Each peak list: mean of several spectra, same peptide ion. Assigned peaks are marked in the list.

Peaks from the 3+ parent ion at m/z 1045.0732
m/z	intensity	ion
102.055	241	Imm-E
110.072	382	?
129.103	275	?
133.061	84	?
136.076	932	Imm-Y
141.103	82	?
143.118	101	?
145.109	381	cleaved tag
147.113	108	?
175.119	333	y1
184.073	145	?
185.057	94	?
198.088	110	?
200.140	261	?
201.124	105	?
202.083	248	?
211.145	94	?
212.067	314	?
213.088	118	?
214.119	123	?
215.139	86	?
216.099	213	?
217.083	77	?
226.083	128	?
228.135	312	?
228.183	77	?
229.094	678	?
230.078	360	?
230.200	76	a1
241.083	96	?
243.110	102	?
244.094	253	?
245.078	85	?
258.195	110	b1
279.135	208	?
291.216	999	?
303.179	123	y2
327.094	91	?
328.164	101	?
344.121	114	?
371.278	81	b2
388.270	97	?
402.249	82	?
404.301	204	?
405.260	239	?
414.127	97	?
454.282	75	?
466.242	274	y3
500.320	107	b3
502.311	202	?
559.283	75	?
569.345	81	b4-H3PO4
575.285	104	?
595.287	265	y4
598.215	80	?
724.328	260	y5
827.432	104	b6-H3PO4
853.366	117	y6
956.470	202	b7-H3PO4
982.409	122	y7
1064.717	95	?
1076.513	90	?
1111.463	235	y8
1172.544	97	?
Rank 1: [+144.1021]-IIES[+79.9663]EEETNINS[+79.9663]DDEEEEEEYQR - about even; else [+144.1021]-IIES[+79.9663]EEET[+79.9663]NINSDDEEEEEEYQR - about even
The peaks do not settle the modification site.

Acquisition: Sample organism: Plasmodium falciparum. Fragmentation = HCD.